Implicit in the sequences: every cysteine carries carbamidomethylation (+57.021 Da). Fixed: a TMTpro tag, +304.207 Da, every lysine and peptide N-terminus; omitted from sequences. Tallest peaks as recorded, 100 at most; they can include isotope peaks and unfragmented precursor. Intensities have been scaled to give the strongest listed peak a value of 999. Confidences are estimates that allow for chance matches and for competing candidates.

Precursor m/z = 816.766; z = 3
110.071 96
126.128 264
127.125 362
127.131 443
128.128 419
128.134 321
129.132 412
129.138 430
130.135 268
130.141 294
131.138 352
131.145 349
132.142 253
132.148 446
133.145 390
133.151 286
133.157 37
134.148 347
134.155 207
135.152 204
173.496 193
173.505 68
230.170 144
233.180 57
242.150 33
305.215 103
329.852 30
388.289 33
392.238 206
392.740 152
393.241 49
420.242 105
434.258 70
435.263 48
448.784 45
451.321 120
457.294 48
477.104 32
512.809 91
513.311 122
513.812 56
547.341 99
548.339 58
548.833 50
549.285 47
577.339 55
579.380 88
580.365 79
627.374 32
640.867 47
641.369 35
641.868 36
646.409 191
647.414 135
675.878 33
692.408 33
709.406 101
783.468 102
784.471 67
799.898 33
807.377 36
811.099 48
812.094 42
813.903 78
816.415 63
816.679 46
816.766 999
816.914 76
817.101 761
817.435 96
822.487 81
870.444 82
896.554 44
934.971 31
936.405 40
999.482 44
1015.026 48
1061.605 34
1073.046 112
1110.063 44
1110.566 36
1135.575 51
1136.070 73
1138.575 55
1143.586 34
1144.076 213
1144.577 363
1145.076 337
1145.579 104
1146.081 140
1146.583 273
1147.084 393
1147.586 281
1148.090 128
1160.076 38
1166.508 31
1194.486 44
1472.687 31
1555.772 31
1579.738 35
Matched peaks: y1 +K at 451.321, y2 +E at 580.365, y3 +E at 709.406, y4 +L at 822.487, y6(2+) +EK at 692.408, y11(2+) at 1015.026, b1 +D at 420.242, b2 +E at 549.285, b4 +EE at 807.377, b5 +E at 936.405, b7 +EE at 1194.486, b8(2+) +K at 813.903, b9(2+) +L at 870.444, b10(2+) +E at 934.971, b11(2+) +E at 999.482, a7 at 1166.508, precursor-NH3(3+) at 811.099, precursor(3+) at 816.766, tag ion at 305.215, tag reporter at 126.128, tag reporter at 127.125, tag reporter at 127.131, tag reporter at 128.128, tag reporter at 128.134, tag reporter at 129.132, tag reporter at 129.138, tag reporter at 130.135, tag reporter at 130.141, tag reporter at 131.138, tag reporter at 131.145, tag reporter at 132.142, tag reporter at 132.148, tag reporter at 133.145, tag reporter at 133.151, tag reporter at 133.157, tag reporter at 134.148, tag reporter at 134.155, tag reporter at 135.152, precursor(3+) 13C at 817.101, precursor(3+) 13C2 at 817.435
Candidate peptides:
  DEEEEEEKLEEK [99%]
PTMs: only the fixed ones | Calculated mass: 2447.2737 Da | Bond coverage: 10 of 11 | Species: Mus musculus | Residues the ladder does not order: none

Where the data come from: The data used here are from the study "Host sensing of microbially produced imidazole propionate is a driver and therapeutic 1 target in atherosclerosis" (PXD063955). organism=Mus musculus. The sample was digested using trypsin. Instrument = Orbitrap Fusion; fragmentation = HCD.